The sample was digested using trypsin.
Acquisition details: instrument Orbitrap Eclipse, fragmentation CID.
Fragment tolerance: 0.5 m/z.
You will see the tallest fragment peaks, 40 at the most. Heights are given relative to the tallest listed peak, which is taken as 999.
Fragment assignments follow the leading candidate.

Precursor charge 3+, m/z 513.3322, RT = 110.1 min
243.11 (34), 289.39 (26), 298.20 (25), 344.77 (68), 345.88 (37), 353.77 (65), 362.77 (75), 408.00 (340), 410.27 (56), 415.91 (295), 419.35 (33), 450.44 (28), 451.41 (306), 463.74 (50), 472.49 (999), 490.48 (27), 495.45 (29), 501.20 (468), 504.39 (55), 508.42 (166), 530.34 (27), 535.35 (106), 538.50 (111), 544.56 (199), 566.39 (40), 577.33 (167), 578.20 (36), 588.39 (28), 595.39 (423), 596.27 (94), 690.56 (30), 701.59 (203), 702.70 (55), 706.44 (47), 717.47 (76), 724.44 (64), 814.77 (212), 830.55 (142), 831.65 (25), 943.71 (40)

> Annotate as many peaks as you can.
451.41 (y1+), 508.42 (y2+), 595.39 (y3+), 724.44 (y4+), 362.77 (y4++), 419.35 (y5++), 504.39 (y7++), 588.39 (b3+), 701.59 (b4+), 814.77 (b5+), 408.00 (b5++), 943.71 (b6+), 472.49 (b6++), 544.56 (b8++), 490.48 (y2-H2O+), 706.44 (y4-H2O+), 353.77 (y4-H2O++), 410.27 (y5-H2O++), 495.45 (y7-H2O++), 535.35 (b8-H2O++), 596.27 (y3+ isotope), 702.70 (b4+ isotope)

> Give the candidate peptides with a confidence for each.
(tmtpro)-ILGLIESGK(tmtpro)
Estimated probability: 99%

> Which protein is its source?
Aldehyde dehydrogenase, cytosolic 1 (Aldh1a7, O35945), residues 354 to 362.

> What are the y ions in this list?
y1, y2, y3, y4, y5 and y7.

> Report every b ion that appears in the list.
b3, b4, b5, b6 and b8.

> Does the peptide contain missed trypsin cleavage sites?
It has none.